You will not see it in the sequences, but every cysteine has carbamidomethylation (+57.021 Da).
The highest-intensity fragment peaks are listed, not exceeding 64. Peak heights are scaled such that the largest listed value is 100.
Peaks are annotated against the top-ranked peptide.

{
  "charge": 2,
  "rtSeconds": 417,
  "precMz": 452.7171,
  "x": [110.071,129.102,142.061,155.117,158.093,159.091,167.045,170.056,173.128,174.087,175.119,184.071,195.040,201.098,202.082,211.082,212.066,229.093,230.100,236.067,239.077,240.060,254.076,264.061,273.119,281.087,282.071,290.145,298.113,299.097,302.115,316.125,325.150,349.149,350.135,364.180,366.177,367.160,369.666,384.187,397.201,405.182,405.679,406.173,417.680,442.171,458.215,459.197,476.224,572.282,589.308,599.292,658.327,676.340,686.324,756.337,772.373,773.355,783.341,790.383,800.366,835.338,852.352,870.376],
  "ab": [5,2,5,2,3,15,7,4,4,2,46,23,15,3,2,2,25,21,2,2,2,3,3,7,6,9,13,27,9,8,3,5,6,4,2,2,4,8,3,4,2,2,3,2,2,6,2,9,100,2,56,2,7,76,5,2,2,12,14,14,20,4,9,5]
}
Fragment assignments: {"y1": 175.119, "y2": 290.145, "y3": 476.224, "y4": 589.308, "y5": 676.340, "y6": 790.383, "b2": 229.093, "b3": 316.125, "y1-NH3": 158.093, "y2-NH3": 273.119, "y3-H2O": 458.215, "y3-NH3": 459.197, "y4-NH3": 572.282, "y5-H2O": 658.327, "y6-H2O": 772.373, "y6-NH3": 773.355, "b2-H2O": 211.082, "b2-NH3": 212.066, "b3-H2O": 298.113, "b3-NH3": 299.097, "a2": 201.098, "int NS-CO": 174.087, "int NS-H2O": 184.071, "int NS": 202.082, "int WD": 302.115, "W immonium": 159.091}
Call: NNSLWDR
Estimated confidence: almost certain, 99%
PTMs: none | Chemical formula: C38H57N13O13 | Monoisotopic mass: 903.4199 Da | Precursor error: -0.3 ppm | Share of listed intensity explained: 71% | Cleavages seen: 6 of 6 | Measured neutral mass: 903.420 Da | Order not fixed by the main ion series: none

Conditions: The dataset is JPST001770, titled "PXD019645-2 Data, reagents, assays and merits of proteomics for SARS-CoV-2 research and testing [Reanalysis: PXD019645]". Protease: trypsin. Tandem mass spectra were obtained on Orbitrap Fusion Lumos.